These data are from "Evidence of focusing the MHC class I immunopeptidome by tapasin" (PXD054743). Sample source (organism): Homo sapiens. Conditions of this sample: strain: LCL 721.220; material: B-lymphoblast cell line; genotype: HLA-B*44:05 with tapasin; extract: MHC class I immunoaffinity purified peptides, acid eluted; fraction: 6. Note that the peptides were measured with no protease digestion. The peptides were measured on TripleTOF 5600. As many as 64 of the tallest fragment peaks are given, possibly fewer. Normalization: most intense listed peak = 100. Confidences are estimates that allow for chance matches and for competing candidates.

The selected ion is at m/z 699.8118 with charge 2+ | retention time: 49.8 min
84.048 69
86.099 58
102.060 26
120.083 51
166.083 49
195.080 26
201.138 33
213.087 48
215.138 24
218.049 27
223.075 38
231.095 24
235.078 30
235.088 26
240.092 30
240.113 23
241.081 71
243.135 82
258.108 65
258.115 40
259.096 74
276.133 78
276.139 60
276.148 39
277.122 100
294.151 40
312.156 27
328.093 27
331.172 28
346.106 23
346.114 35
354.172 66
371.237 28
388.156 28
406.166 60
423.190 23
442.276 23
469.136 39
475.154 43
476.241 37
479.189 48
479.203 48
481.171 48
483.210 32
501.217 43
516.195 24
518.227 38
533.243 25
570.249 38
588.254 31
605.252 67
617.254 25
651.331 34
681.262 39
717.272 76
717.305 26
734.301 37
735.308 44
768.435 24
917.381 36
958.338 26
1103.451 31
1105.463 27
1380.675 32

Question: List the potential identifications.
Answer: EELESM[+15.9949]IQEQF - 0.99

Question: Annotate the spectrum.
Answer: 86.099 -> Imm-L/I, 120.083 -> Imm-F, 166.083 -> y1, 231.095 -> a2, 241.081 -> b2-H2O, 259.096 -> b2, 276.133 -> y2-H2O, 277.122 -> y2-NH3, 354.172 -> b3-H2O, 406.166 -> y3-NH3, 423.190 -> y3, 483.210 -> b4-H2O, 501.217 -> b4, 518.227 -> internal M[+15.9949]IQE, 533.243 -> y4-H2O, 570.249 -> b5-H2O, 588.254 -> b5, 717.272 -> b6-H2O, 1105.463 -> b9

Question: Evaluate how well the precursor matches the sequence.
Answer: Expected m/z 699.8083; deviation +5.0 ppm.

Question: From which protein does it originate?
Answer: Alpha-adducin (ADD1, P35611), residues 69 to 79.

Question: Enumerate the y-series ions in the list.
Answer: y1 and y3.